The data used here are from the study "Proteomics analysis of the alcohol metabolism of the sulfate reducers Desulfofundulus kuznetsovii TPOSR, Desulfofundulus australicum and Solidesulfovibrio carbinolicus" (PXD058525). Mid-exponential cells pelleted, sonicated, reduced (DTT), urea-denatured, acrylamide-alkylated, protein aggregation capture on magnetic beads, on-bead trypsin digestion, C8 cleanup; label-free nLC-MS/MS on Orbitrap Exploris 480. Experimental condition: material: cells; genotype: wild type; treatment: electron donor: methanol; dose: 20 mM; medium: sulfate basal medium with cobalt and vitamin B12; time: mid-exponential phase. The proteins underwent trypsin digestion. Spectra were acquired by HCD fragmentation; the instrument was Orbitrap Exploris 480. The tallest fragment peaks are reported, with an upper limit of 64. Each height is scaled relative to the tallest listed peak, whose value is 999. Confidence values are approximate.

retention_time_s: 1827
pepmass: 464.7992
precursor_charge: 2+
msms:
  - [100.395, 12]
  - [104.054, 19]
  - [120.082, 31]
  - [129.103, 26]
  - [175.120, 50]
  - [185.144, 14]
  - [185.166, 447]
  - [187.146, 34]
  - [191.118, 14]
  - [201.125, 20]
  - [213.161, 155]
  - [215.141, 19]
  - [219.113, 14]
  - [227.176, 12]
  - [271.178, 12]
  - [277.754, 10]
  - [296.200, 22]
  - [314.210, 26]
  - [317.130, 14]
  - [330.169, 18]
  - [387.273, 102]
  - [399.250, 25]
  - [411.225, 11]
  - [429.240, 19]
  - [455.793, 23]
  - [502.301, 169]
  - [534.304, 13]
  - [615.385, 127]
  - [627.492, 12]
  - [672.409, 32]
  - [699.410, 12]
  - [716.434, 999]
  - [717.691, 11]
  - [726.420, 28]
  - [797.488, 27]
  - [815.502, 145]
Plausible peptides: {"IVTLDVLR": 0.99}
Mods: none
Elemental formula: C42H77N11O12
Monoisotopic mass: 927.5753 Da
Mass error: +9.2 ppm
Intensity explained: 89%
Cleavages seen: 6 of 7
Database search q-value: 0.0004
From protein: cysteine synthase (C3Y92_06805, A0A4P6HZV0)
Measured neutral mass: 927.584 Da
Residues the ladder does not order: V6-L7
Peak annotations:
  175.120 y1
  185.166 a2
  187.146 internal-TL-CO
  201.125 internal-VT
  213.161 b2
  215.141 internal-TL
  271.178 y2-NH3
  296.200 b3-H2O
  314.210 b3
  330.169 internal-TLD
  387.273 y3
  399.250 y7-H2O²⁺
  455.793 prec-H2O²⁺
  502.301 y4
  615.385 y5
  699.410 y6-NH3
  716.434 y6
  797.488 y7-H2O
  815.502 y7